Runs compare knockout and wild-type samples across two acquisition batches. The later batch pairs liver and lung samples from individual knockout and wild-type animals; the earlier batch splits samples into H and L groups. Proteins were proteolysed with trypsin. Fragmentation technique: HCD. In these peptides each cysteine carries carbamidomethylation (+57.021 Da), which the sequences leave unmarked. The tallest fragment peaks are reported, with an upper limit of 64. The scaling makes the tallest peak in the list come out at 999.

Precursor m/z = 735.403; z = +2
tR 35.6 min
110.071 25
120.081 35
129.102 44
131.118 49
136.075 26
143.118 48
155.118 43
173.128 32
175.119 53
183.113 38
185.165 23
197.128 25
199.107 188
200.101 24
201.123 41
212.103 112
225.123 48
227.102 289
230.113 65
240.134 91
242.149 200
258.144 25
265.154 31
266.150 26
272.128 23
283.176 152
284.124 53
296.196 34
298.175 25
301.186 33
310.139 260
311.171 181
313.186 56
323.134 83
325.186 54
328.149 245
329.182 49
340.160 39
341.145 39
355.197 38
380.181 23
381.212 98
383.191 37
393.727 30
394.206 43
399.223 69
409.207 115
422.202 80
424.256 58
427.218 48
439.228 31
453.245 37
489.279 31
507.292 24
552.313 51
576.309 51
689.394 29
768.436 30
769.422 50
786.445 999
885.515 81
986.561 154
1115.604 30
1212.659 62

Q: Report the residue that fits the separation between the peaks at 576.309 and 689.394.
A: The residue mass of leucine or isoleucine (L/I) is 113.084, which matches the gap of 113.085.

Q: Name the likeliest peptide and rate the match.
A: SGIPETVPLSTVNR
Match probability: 0.98
Close rivals: n/a

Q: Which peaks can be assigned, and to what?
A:
| m/z | ion |
|---|---|
| 786.445 | y7 |
| 310.139 | int PET-H2O |
| 328.149 | int PET |
| 986.561 | y9 |
| 240.134 | b3-H2O |
| 885.515 | y8 |
| 399.223 | int PLST |
| 1212.659 | y11 |
| 175.119 | y1 |
| 576.309 | y5 |
| 769.422 | y7-NH3 |
| 427.218 | int PETV |
| 355.197 | b4 |
| 489.279 | y4 |
| 1115.604 | y10 |
| 768.436 | y7-H2O |
| 393.727 | y7++ |
| 689.394 | y6 |
| 258.144 | b3 |
| 298.175 | int TVP |

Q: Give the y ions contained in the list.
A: y1, y4, y5, y6, y7, y8, y9, y10 and y11.

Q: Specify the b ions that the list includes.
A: b3 and b4.

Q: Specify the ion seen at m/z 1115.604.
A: m/z 1115.604 represents y10, namely the last 10 residues (ETVPLSTVNR), charge 1+.